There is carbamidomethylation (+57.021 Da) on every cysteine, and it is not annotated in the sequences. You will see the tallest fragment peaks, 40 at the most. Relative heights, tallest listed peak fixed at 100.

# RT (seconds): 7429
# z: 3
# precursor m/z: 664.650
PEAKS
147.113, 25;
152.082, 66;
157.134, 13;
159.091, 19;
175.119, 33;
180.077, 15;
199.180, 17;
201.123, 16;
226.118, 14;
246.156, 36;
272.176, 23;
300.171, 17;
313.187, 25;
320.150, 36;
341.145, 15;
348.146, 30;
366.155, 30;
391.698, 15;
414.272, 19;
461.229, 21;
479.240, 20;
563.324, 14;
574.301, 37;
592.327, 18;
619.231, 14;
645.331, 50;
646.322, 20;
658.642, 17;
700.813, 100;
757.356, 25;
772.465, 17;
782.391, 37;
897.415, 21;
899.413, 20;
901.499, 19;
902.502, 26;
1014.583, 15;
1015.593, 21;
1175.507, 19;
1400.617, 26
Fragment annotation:
ion	m/z
a1	152.082
imm. W	159.091
y1	175.119
b1	180.077
internal-PQ	226.118
y2	246.156
internal-WI-CO	272.176
internal-WI	300.171
internal-PQD	341.145
b2-H2O	348.146
b2	366.155
y7++	391.698
b3-H2O	461.229
b3	479.240
b4	592.327
y6	645.331
prec-H2O+++	658.642
y12++	700.813
y13++	757.356
y7	782.391
y8	897.415
y10	1175.507
y12	1400.617
Suggested sequence: [Acetyl]-HWILPQDYDHAQAEAR 99%
Share of listed intensity explained: 66%
Protein match: Reticulocalbin-1 (RCN1, Q15293)
Protein positions: 271-286
Taxon: Homo sapiens

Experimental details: The biological material was derived from Homo sapiens. The sample: strain: OVISE; material: cultured cells; genotype: ARID1A mutant with tet-inducible wild-type ARID1A; treatment: vehicle (DMSO); time: 96 h; medium: RPMI 1640 with 10% fetal calf serum. The protease here was trypsin. The data were collected using HCD fragmentation.